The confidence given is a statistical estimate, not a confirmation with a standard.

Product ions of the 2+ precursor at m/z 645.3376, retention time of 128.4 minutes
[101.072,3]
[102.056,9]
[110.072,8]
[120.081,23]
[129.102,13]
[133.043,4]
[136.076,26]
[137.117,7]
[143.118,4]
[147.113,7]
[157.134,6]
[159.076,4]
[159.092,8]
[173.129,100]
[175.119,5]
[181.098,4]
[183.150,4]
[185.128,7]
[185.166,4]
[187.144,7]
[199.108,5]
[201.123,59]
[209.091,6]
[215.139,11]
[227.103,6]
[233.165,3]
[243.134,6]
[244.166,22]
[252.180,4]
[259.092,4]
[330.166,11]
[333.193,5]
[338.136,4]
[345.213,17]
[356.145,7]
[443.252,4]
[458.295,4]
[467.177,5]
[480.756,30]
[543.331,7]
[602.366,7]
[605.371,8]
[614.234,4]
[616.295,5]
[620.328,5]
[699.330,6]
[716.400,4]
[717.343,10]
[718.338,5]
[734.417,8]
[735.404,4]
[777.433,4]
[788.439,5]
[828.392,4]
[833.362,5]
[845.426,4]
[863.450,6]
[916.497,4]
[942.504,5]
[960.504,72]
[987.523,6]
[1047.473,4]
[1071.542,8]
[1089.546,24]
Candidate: SIEPEEFLTPK
Conf.: very strong, 99%
Molecular formula: C59H92N12O20
Monoisotopic mass: 1288.6551 Da
Precursor mass error: +4.3 ppm
Intensity explained: 71%
Bond coverage: 8 of 10
Taxon: Homo sapiens
Neutral mass: 1288.661 Da
Order not fixed by the main ion series: S1-I2
Ions assigned: 147.113 = y1; 244.166 = y2; 345.213 = y3; 458.295 = y4; 605.371 = y5; 863.450 = y7; 960.504 = y8; 480.756 = y8++; 1089.546 = y9; 201.123 = b2; 330.166 = b3; 129.102 = y1-H2O; 716.400 = y6-H2O; 1071.542 = y9-H2O; 173.129 = a2; 181.098 = internal TP-H2O; 187.144 = internal LT-CO; 199.108 = internal TP; 209.091 = internal EP-H2O; 215.139 = internal LT; 227.103 = internal EP; 243.134 = internal IE; 259.092 = internal EE; 338.136 = internal EPE-H2O; 356.145 = internal EPE; 616.295 = internal PEEFL; 717.343 = internal PEEFLT; 102.056 = imm E; 120.081 = imm F

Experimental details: Sample species: Homo sapiens. Sample conditions: material: FFPE prostate tissue; extract: whole cell protein extract; method: super-SILAC spike-in, SAX fractionation, Q Exactive. The fragments were produced by HCD.